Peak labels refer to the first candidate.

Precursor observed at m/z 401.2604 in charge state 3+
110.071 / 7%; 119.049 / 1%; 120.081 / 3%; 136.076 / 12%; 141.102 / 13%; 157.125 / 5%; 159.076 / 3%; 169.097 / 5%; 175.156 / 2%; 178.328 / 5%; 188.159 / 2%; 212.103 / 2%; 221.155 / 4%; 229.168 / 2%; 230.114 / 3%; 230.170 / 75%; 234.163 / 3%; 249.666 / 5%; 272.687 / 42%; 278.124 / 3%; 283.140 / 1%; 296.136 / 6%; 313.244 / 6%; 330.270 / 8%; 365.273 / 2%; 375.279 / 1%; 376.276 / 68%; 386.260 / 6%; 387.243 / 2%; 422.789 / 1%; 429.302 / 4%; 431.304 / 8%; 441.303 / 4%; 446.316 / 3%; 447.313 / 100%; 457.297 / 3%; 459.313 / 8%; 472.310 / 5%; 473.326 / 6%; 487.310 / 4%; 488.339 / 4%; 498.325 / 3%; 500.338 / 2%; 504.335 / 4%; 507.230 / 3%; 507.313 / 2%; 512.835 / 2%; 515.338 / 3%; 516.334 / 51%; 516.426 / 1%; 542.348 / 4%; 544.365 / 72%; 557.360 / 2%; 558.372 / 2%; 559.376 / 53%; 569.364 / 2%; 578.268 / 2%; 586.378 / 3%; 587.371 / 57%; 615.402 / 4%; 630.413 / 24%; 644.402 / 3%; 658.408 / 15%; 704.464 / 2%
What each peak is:
- 376.276: y1+
- 447.313: y2+
- 544.365: y3+
- 272.687: y3++
- 615.402: y4+
- 459.313: b2+
- 516.334: b3+
- 587.371: b4+
- 658.408: b5+
- 429.302: y2-H2O+
- 441.303: b2-H2O+
- 221.155: b2-H2O++
- 498.325: b3-H2O+
- 249.666: b3-H2O++
- 569.364: b4-H2O+
- 330.270: a1+
- 488.339: a3+
- 559.376: a4+
- 630.413: a5+
- 141.102: int. AP-CO
- 159.076: int. TG
- 169.097: int. AP
- 212.103: int. TGA-H2O
- 230.114: int. TGA
- 230.170: tag ion
Possible sequences:
1. K[TMT6plex]TGAAPAK[TMT6plex]	0.90
Chemical formula: C48[13C]8H98N12[15N]2O14
Theoretical neutral mass: 1200.7596 Da
Error: -0.2 ppm
Bonds covered: 6 of 7

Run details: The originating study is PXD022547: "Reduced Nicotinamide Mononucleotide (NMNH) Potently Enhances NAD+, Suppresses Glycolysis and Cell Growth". Biological source: Homo sapiens. enzyme=trypsin. The mass spectrometer used was Orbitrap Fusion Lumos, with HCD as the fragmentation method.